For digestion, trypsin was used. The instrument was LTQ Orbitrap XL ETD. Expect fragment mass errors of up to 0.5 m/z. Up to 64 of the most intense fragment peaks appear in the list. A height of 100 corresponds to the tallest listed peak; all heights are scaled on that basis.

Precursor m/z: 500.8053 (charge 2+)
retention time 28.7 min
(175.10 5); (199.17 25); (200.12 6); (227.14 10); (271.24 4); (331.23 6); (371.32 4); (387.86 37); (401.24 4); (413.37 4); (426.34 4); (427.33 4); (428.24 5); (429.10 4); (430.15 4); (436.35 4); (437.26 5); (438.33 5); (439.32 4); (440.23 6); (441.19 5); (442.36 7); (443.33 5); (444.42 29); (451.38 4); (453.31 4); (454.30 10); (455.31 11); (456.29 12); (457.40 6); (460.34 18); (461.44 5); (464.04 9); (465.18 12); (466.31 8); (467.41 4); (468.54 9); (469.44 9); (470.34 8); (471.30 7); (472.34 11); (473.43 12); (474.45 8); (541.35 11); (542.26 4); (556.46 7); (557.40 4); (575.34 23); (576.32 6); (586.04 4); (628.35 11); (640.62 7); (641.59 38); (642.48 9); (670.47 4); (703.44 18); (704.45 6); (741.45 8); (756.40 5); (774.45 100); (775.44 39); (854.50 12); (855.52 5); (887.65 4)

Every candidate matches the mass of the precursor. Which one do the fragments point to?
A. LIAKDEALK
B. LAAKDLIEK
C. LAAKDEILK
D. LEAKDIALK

Candidate A: LIAKDEALK.

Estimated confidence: confident, 99%
Peak annotations:
  331.23 y3
  460.34 y4
  575.34 y5
  703.44 y6
  774.45 y7
  387.86 y7^2
  887.65 y8
  444.42 y8^2
  227.14 b2
  426.34 b4
  541.35 b5
  670.47 b6
  741.45 b7
  854.50 b8
  442.36 y4-H2O
  756.40 y7-H2O
  199.17 a2
  461.44 y4+i
  542.26 b5+i
  576.32 y5+i
  704.45 y6+i
  775.44 y7+i
  855.52 b8+i